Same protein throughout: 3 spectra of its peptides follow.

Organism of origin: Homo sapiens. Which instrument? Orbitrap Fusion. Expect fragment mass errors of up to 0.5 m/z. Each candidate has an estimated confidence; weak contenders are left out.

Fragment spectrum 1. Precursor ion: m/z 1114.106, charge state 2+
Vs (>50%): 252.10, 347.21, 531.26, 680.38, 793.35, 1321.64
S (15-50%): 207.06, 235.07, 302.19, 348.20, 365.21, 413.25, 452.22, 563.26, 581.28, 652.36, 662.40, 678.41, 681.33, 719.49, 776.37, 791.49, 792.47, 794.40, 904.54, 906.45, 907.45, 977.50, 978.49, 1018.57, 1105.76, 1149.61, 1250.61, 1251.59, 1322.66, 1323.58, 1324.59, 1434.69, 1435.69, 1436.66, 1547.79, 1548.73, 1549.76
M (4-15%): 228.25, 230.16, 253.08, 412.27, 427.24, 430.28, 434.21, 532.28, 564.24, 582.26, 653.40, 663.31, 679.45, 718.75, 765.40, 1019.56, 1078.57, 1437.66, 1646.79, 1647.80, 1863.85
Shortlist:
#1 HNLSEVLLATMNILFTQFK[Label:13C(6)15N(2)]: 99%
Explained peaks:
235.07 b2-NH3
252.10 b2
302.19 y2
347.21 b3-H2O
365.21 b3
412.27 y3-H2O
413.25 y3-NH3
430.28 y3
434.21 b4-H2O
452.22 b4
531.26 y4
532.28 y4 isotope
563.26 b5-H2O
581.28 b5
582.26 b5 isotope
652.36 a6 or y11-H2O++
662.40 b12++ or b6-H2O
678.41 y5
679.45 y5 isotope
680.38 b6
681.33 b6 isotope
765.40 a7
776.37 b7-NH3
791.49 y6
792.47 y6 isotope
793.35 b7
794.40 b7 isotope
904.54 y7
906.45 b8
907.45 b8 isotope
977.50 b9
978.49 b9 isotope
1018.57 y8
1019.56 y8 isotope
1078.57 b10
1149.61 y9
1250.61 y10
1251.59 y10 isotope
1321.64 y11
1322.66 y11 isotope
1434.69 y12
1435.69 y12 isotope
1547.79 y13
1548.73 y13 isotope
1646.79 y14
1647.80 y14 isotope

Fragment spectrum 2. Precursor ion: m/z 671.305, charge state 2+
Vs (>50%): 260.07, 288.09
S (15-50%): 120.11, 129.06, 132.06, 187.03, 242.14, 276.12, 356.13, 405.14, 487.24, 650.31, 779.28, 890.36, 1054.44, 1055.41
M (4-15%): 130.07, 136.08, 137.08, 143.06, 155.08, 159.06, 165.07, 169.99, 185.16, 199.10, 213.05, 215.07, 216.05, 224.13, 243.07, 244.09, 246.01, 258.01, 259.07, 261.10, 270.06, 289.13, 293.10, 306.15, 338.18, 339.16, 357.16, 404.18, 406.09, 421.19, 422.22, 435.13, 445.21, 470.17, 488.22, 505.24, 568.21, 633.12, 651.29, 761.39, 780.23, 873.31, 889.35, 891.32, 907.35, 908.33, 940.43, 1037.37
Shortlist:
#1 TWFQEYMNSK[Label:13C(6)15N(2)]: 99%
Explained peaks:
120.11 imm. F
136.08 imm. Y
137.08 y1-H2O
155.08 y1
159.06 imm. W
224.13 y2-H2O
242.14 y2
260.07 a2
270.06 b2-H2O
288.09 b2
338.18 y3-H2O
339.16 y3-NH3
356.13 y3
357.16 y3 isotope
435.13 b3
470.17 y4-NH3
487.24 y4
488.22 y4 isotope
650.31 y5
651.29 y5 isotope
761.39 y6-H2O
779.28 y6
780.23 y6 isotope
889.35 y7-H2O
890.36 y7-NH3
891.32 y7-NH3 isotope
907.35 y7
908.33 y7 isotope
1037.37 y8-NH3
1054.44 y8
1055.41 y8 isotope

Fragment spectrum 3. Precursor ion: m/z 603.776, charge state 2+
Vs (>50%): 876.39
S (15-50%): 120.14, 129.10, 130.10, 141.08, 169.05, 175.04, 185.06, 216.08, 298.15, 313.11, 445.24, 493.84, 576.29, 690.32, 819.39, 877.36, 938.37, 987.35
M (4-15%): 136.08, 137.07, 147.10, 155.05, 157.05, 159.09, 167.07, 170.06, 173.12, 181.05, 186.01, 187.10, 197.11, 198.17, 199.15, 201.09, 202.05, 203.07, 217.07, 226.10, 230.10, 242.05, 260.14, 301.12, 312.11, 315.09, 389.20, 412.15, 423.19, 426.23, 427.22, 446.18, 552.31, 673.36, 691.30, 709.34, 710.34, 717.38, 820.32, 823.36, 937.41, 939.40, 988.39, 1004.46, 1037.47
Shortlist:
#1 DSQGENMFLR[Label:13C(6)15N(4)]: 99%
Explained peaks:
120.14 imm. F
167.07 y1-H2O
175.04 a2
185.06 y1
203.07 b2
298.15 y2
313.11 b3-H2O
445.24 y3
446.18 y3 isotope
576.29 y4
673.36 y5-NH3
690.32 y5
691.30 y5 isotope
819.39 y6
820.32 y6 isotope
876.39 y7
877.36 y7 isotope
1004.46 y8

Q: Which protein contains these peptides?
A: Nuclear pore complex protein Nup93 (NUP93, Q8N1F7).

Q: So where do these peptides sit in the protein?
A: TWFQEYMNSK (350-359), DSQGENMFLR (559-568), HNLSEVLLATMNILFTQFK (743-761).

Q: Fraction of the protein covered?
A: Sequence coverage: 39/819 residues, 5%.